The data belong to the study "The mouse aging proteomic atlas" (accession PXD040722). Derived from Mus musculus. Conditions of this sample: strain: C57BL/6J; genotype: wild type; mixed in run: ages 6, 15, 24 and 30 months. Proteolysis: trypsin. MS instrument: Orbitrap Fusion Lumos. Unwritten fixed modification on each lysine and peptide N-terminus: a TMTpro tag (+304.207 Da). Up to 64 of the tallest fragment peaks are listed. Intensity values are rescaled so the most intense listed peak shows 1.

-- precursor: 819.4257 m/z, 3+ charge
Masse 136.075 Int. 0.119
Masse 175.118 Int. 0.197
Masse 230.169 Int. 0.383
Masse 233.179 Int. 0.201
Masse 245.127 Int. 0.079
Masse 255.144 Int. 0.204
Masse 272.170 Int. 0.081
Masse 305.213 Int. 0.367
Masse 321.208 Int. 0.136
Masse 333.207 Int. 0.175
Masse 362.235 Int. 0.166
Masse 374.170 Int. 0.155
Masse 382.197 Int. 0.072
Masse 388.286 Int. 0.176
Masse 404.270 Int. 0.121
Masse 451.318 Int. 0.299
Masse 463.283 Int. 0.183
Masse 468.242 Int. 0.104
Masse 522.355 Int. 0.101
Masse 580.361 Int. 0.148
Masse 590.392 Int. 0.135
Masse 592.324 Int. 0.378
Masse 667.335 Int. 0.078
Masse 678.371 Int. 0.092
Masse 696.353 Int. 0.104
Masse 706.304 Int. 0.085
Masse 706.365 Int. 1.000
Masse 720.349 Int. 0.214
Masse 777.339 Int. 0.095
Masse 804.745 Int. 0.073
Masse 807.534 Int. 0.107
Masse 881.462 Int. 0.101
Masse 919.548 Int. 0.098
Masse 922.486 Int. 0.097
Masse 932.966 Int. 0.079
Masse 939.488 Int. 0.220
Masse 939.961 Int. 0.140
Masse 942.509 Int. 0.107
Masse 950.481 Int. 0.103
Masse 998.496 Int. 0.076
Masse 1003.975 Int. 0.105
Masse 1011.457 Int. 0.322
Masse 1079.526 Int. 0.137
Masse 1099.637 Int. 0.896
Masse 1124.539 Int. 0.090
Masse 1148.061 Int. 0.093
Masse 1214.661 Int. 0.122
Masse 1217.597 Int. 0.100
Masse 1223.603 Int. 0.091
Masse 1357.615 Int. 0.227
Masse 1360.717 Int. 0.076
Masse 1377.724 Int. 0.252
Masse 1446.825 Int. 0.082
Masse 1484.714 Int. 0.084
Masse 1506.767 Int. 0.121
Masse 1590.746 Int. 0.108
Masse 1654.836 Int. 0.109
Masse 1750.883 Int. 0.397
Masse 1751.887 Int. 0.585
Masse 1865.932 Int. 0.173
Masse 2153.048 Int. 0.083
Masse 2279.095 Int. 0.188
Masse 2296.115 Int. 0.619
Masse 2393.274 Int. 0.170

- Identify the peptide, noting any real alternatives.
    GTENPFEYDYETVRK [99%]

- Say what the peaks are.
    136.075 immonium Y
  245.127 internal PF
  305.213 whole tag
  362.235 b1
  374.170 internal PFE
  404.270 y4^2
  451.318 y1
  463.283 b2
  590.392 y2-17
  592.324 b3
  678.371 a4
  706.365 b4
  807.534 y4
  919.548 y5-17
  922.486 a6
  932.966 y12^2
  950.481 b6
  1079.526 b7
  1099.637 y6
  1214.661 y7
  1357.615 b9
  1377.724 y8
  1506.767 y9
  1750.883 y11
  1751.887 y11 iso1

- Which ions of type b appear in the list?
  b1, b2, b3, b4, b6, b7 and b9.

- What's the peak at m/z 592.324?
  The ion b3 gives the peak at m/z 592.324; it corresponds to the first 3 residues (GTE), charge 1+.